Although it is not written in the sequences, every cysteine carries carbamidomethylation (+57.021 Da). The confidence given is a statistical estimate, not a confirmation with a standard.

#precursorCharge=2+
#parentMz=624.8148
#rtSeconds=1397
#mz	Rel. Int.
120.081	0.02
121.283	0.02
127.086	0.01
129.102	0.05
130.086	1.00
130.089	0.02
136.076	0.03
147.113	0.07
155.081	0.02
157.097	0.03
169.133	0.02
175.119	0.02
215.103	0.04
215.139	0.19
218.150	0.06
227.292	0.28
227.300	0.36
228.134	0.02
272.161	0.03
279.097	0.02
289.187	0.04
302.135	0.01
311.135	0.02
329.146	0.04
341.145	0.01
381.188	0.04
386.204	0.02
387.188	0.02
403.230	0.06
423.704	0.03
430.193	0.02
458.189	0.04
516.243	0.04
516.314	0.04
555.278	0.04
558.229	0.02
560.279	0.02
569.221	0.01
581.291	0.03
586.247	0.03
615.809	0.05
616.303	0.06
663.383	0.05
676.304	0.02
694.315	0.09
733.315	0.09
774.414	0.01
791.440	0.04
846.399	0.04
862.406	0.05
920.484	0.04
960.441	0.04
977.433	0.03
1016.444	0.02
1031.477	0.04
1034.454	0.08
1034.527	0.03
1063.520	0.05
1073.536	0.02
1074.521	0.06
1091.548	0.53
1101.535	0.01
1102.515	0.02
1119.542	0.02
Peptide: QAEQEFLANAK - 75%; or QAEEQFLANAK - 15%; or QAEQEFLNAAK - 10%
The peaks leave doubt about the order of one residue pair.
Peak assignments for the leading candidate:
m/z 120.08: Imm-F
m/z 129.10: y1-18
m/z 130.09: y1-17
m/z 147.11: y1
m/z 218.15: y2
m/z 311.14: b3-18
m/z 329.15: b3
m/z 386.20: y4-17
m/z 403.23: y4
m/z 458.19: AEQE internal
m/z 516.31: y5
m/z 569.22: b5-17
m/z 586.25: b5
m/z 615.81: parent-18^2+
m/z 616.30: parent-17^2+
m/z 663.38: y6
m/z 733.32: b6
m/z 774.41: y7-18
m/z 846.40: b7
m/z 920.48: y8
m/z 1031.48: b9
m/z 1074.52: a10
m/z 1102.52: b10

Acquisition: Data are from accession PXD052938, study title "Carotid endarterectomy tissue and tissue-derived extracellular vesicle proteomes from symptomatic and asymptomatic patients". Sample organism: Homo sapiens. Carotid endarterectomy specimens from symptomatic and asymptomatic patients were dissected into the maximally diseased plaque zone and adjacent marginal zones. Extracellular vesicles were isolated from each region and profiled by label-free proteomics alongside a subset of intact tissues. The aim is to see how the plaque vesicle proteome differs by symptom status and tissue region. Peptides were produced with trypsin as the protease. Precursors were fragmented using HCD; instrument: Orbitrap Exploris 480.